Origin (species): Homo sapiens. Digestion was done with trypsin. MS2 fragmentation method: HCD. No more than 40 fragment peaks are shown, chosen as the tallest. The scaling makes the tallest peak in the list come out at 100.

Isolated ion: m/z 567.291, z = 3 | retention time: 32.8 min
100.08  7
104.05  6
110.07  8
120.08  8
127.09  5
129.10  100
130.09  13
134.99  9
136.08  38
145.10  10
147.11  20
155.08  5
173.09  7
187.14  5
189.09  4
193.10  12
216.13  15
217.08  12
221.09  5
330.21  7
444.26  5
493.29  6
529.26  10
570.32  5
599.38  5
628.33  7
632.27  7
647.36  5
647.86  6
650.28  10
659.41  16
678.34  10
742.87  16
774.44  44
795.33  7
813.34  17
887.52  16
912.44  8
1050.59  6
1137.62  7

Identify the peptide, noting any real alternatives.
SKSEMSYIDGEKVVK [confident]

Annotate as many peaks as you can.
104.05 imm. M; 129.10 y1-H2O; 130.09 y1-NH3; 136.08 imm. Y; 147.11 y1; 189.09 int. SE-CO; 216.13 b2; 217.08 int. SE; 330.21 y6^2; 444.26 y8^2; 632.27 b6-H2O; 650.28 b6; 659.41 y6; 742.87 y13^2; 774.44 y7; 795.33 b7-H2O; 813.34 b7; 887.52 y8; 1050.59 y9; 1137.62 y10

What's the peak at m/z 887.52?
The signal at m/z 887.52 is annotated y8: the last 8 residues (IDGEKVVK), charge 1+.

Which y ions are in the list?
y1, y6, y7, y8, y9, y10 and y13.